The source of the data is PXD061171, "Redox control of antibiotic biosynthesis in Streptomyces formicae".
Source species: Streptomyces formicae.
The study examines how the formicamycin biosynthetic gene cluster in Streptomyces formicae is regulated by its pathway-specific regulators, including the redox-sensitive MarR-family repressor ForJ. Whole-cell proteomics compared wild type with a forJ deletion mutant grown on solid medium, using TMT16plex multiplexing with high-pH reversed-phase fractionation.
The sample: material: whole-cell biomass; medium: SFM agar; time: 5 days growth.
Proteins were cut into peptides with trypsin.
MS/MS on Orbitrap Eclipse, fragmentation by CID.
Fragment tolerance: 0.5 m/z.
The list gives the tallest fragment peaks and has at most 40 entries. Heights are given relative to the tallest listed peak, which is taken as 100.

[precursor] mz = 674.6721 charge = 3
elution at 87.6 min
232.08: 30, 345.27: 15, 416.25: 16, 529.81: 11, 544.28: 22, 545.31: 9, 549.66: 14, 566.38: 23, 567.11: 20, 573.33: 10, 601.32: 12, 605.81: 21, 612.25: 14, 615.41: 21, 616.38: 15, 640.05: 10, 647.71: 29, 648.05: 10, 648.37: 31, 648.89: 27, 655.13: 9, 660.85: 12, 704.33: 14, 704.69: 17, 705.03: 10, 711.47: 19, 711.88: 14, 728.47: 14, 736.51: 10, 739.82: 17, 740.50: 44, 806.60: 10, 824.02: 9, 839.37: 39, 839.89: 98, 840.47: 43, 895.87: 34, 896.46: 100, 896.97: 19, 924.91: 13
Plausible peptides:
1. (+304.21)-DEAGEAC(+57.02)WALAQALGR 0.90
Modifications: a TMTpro tag on the N-terminus and carbamidomethylation on C7
Molecular formula: C80[13C]7H137N23[15N]2O28S
Theoretical neutral mass: 2020.9961 Da
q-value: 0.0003
Source protein: Novel STAND NTPase 1 domain-containing protein (KY5_6430, A0A291QIR0)
Position in protein: 552-567
Protein's organism: Streptomyces formicae
Neutral mass: 2020.994 Da
Stretches of unproven order: D1-A6, C7-W8
Peak identities: 232.08 y2, 345.27 y3, 416.25 y4, 544.28 y5, 615.41 y6, 728.47 y7, 573.33 y10^2+, 612.25 b8^2+, 647.71 b9^2+, 704.69 b10^2+, 739.82 b11^2+, 839.89 b13^2+, 895.87 b14^2+, 924.91 b15^2+, 711.47 y7-NH3, 545.31 y5 isotope